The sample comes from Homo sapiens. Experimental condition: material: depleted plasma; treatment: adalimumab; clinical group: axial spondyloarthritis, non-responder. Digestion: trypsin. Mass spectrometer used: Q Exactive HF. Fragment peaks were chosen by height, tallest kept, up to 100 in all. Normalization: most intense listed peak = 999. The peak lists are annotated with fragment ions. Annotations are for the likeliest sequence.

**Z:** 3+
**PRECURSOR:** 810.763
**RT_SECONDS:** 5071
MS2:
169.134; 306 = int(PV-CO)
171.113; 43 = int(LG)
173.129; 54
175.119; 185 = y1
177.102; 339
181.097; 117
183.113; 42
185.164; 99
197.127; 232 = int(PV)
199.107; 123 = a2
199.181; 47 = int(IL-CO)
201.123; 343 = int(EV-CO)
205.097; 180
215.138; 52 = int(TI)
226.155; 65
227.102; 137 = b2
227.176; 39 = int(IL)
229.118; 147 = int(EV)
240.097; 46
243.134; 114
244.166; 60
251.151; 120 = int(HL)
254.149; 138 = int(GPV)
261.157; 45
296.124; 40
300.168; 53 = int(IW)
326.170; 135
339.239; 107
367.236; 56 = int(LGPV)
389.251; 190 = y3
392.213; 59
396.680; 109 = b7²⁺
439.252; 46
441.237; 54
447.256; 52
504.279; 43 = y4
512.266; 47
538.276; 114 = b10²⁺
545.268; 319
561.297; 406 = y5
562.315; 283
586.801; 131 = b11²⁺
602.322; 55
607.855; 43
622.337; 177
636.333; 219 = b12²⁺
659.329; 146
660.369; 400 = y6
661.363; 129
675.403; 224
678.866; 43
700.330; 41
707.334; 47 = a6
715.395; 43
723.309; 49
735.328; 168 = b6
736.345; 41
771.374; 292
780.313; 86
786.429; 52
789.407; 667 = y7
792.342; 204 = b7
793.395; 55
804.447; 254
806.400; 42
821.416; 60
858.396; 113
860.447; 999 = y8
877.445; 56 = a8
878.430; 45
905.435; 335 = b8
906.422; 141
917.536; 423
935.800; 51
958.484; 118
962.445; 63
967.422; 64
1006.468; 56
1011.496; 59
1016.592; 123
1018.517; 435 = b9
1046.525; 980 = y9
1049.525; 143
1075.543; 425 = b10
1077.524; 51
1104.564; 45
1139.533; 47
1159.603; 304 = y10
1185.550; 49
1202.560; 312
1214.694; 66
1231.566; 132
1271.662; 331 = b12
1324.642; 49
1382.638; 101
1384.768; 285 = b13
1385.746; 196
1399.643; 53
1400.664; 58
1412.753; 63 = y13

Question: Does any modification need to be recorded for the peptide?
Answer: Modifications to report: none.

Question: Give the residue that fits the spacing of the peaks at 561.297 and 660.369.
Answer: It works out to 99.072, which fits valine (V) (residue mass 99.068).

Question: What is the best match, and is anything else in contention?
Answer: PEEEHLGILGPVIWAEVGDTIR - secure

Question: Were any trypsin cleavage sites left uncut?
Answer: Zero.

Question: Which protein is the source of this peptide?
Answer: Ceruloplasmin (CP, P00450), residues 441 to 462.

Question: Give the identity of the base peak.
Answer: The identity of the m/z 860.447 peak is y8: the last 8 residues (AEVGDTIR), charge 1+.

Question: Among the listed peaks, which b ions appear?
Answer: b2, b6, b7, b8, b9, b10, b11, b12 and b13.